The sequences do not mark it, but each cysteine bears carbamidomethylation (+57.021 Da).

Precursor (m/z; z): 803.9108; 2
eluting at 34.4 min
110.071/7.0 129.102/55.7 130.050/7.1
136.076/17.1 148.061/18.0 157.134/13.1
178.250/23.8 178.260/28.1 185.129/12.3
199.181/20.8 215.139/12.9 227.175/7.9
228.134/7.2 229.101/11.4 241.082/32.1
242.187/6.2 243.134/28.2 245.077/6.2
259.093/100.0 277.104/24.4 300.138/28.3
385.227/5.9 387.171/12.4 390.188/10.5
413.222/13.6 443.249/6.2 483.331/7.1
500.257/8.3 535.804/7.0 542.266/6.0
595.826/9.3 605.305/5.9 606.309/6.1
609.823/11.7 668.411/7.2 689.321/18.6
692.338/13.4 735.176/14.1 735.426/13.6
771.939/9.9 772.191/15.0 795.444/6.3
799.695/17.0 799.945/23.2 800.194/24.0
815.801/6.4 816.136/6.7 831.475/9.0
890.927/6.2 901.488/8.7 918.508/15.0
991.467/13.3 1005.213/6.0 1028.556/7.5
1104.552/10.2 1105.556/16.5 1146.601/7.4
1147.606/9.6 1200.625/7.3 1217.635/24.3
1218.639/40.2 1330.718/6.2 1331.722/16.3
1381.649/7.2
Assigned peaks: 148.06 y_1 +E, 277.10 y_2 +E, 390.19 y_3 +I, 689.32 y_6 +PMA, 227.18 b_2 +LL, 483.33 b_4 +KQ, 668.41 b_6 +GQ, 831.48 b_7 +Y, 918.51 b_8 +S, 1146.60 b_10 +PM, 1217.64 b_11 +A, 1330.72 b_12 +I, 130.05 y_1-H2O, 259.09 y_2-H2O, 901.49 b_8-NH3, 199.18 a_2, 300.14 internal-PMA, 387.17 internal-SPMA, 413.22 internal-PMAI, 542.27 internal-PMAIE, 136.08 imm. Y, 1147.61 b_10 iso1
Putative IDs:
1) LLKQGQYSPMAIEE: 0.99
Modified residues: none | Precursor error: -0.1 ppm | Intensity explained: 39% | Cleavages seen: 9 of 13 | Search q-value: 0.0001 | Observed mass: 1605.807 Da | Residues whose order the peaks leave open: K3-Q4, G5-Q6, P9-M10

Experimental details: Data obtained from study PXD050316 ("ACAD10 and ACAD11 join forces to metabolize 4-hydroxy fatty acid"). Sampled organism(s): Homo sapiens. The sample: material: cell lysate affinity pull-down; extract: anti-HA pull-down. The proteins underwent Glu-C digestion. The instrument in this experiment was Orbitrap Fusion Lumos; ions were fragmented by HCD.